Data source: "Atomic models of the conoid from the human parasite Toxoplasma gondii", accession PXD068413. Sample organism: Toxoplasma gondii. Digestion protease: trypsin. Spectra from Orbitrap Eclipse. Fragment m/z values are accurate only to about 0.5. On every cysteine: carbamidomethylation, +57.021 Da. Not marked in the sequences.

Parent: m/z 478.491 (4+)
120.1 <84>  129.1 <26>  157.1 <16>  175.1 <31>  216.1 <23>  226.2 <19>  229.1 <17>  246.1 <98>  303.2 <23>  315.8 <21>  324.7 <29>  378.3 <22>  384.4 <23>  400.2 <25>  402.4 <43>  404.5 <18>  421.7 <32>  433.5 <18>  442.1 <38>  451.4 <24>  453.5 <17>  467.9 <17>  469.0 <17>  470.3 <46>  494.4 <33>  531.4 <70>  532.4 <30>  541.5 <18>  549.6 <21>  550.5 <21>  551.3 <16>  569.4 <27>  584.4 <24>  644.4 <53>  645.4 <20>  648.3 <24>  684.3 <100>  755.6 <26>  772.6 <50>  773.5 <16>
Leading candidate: TM(+15.99)RQDFESQQLEVKR
Posterior probability: 0.99
Modifications: oxidation on M2 | Calculated monoisotopic mass: 1909.9316 Da | Intensity explained: 44% | Source protein: Uncharacterized protein (TGME49_258090, S8GBZ2) | Residues: 616-630 | Organism: Toxoplasma gondii
Matched peaks: 120.1: F immonium; 175.1: y1; 303.2: y2; 324.7: b5 2+; 384.4: y3-H2O; 402.4: y3; 494.4: y8 2+; 531.4: y4; 532.4: y4 isotope; 644.4: y5; 645.4: y5 isotope; 648.3: b5; 755.6: b12 2+; 772.6: y6; 773.5: y6 isotope